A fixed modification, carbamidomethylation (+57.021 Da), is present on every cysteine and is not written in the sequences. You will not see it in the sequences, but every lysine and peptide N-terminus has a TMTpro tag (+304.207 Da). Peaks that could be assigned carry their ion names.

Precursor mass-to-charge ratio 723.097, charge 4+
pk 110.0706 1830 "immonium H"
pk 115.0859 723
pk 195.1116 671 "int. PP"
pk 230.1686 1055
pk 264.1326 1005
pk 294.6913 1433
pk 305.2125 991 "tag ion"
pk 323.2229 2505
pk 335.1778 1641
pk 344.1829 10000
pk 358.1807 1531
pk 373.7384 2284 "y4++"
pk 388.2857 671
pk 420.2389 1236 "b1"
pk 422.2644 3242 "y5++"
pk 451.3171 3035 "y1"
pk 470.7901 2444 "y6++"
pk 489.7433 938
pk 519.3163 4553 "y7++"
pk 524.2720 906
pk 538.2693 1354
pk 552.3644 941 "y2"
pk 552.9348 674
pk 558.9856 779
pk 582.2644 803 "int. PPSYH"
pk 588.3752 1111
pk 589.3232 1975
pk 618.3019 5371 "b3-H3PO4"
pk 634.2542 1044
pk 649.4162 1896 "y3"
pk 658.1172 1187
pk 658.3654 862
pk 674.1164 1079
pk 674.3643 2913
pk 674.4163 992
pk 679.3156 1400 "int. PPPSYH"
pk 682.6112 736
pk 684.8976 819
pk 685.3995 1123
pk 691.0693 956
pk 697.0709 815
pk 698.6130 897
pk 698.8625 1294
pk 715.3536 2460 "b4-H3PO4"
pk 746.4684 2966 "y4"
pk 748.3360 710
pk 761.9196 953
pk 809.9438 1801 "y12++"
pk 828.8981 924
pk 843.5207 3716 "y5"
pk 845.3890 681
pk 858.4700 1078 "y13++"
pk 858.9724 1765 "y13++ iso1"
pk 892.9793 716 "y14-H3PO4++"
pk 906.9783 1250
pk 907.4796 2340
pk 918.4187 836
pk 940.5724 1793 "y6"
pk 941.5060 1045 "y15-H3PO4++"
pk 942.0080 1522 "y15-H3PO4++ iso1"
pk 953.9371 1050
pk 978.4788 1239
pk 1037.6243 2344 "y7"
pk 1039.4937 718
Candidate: DES[+79.9663]PPPS[+79.9663]PPPSYHPPPPPTK (prob. 98%)
PTMs: phosphorylation on S3 and phosphorylation on S7
Molecular formula: C114[13C]14H193N25[15N]4O42P2
Theoretical neutral mass: 2888.3684 Da
Cleavages seen: 10 of 19
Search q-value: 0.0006
Order not fixed by the main ion series: E2-S7, P9-H13

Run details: Sample conditions: fraction: 1. The proteins underwent trypsin digestion. Fragmented by HCD.